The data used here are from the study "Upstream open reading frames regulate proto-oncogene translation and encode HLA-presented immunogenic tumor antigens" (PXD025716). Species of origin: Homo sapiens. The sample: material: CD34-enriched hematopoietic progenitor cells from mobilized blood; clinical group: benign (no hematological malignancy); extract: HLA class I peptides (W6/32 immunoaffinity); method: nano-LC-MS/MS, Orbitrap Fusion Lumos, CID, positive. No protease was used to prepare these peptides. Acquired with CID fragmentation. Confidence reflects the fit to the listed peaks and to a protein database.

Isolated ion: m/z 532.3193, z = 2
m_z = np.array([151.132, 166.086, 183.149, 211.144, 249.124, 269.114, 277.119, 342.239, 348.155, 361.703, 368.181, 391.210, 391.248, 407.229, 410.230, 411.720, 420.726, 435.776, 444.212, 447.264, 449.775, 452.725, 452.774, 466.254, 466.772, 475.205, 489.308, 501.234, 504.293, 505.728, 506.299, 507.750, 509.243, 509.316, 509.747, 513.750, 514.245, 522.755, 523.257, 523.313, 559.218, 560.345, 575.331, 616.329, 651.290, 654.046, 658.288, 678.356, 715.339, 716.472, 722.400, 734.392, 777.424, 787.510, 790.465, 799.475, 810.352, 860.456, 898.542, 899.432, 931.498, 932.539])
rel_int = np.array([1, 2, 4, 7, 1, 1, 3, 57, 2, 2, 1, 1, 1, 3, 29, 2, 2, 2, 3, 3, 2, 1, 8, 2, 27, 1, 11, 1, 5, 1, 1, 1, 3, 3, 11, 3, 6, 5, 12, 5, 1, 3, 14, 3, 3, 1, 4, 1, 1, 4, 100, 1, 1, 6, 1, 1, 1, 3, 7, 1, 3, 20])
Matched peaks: 342.24 y3 +PLI, 489.31 y4 +F, 560.35 y5 +A, 391.21 b3 +RYA, 504.29 b4 +I, 575.33 b5 +A, 722.40 b6 +F, 361.70 b6^2, 410.23 b7^2 +P, 932.54 b8 +L, 466.77 b8^2, 523.31 p-H2O^2, 183.15 PL-CO internal, 211.14 PL internal
Proposed peptide: RYAIAFPLI
How sure: 0.99
Alternatives: -
PTMs: none | Calculated mass: 1062.6226 Da | Intensity explained: 68% | Backbone bonds with an ion: 6 of 8 | Protein's organism: Homo sapiens | Stretches of unproven order: R1-A3
Likely co-fragmented peptide: FEAPIKLVF (2+), giving 166.09 y1, 277.12 b2, 348.16 b3, 716.47 y6, 787.51 y7, 799.48 b7, 898.54 b8